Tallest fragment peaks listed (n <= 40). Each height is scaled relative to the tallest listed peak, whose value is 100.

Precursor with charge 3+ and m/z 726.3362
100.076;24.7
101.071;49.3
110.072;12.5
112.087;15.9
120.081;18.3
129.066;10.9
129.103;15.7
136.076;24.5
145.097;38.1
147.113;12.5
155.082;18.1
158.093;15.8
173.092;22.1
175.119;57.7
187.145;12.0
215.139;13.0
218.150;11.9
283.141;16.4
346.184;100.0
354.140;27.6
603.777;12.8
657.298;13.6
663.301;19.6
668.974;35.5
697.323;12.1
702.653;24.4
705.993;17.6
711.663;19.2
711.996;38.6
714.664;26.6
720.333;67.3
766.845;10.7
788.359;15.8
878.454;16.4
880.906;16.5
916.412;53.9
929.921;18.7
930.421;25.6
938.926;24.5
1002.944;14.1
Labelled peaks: none made
Ranked matches: unidentified
Precursor neutral mass: 2175.987 Da

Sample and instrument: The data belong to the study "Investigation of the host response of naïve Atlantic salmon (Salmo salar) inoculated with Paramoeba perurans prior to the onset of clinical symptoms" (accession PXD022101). The sample was taken from Salmo salar. Digestion enzyme: trypsin. These are HCD spectra acquired on Q Exactive.